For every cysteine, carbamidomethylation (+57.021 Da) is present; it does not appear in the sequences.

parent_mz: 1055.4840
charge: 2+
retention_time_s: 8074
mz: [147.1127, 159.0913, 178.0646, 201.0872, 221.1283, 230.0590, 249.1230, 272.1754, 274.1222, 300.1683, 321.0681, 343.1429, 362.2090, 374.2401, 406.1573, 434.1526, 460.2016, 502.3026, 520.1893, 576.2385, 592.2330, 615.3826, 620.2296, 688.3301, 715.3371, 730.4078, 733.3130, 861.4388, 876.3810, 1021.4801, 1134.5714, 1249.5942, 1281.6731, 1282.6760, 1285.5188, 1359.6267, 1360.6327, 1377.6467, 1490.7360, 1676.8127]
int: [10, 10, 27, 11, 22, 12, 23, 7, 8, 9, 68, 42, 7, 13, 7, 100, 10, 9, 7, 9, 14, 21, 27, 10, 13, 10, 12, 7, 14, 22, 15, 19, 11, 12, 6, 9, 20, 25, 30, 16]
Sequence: CCLWIQDLCMDLQNLK
Estimated probability: 0.99
Competing matches: n/a
Formula: C89H144N24O27S4
Precursor mass error: +0.9 ppm
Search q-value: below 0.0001
Measured neutral mass: 2108.953 Da
Order not fixed by the main ion series: C9-M10, N14-L15
Annotation:
147.1127  y1
159.0913  immonium W
272.1754  internal-LW-28
274.1222  internal-CL
300.1683  internal-LW
321.0681  b2
374.2401  y3
406.1573  a3
434.1526  b3
460.2016  internal-CLW
502.3026  y4
520.1893  internal-DLCM
592.2330  a4
615.3826  y5
620.2296  b4
730.4078  y6
733.3130  b5
1021.4801  y8
1134.5714  y9
1249.5942  y10
1359.6267  y11-18
1360.6327  y11-17
1377.6467  y11
1490.7360  y12
1676.8127  y13

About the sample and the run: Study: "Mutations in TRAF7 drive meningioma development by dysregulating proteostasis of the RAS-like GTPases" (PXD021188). Species of origin: Homo sapiens. The study asks how loss of the E3 ubiquitin ligase TRAF7, mutated in meningioma, rewires the proteome of primary meningeal cells. These shotgun proteome runs likely compare TRAF7 knockdown (shTRAF7) with GFP control knockdown (shGFP), in triplicate. The sample: material: primary meningeal cells; extract: tryptic digest, total proteome. The proteins were cleaved with trypsin. Instrument = Q Exactive HF.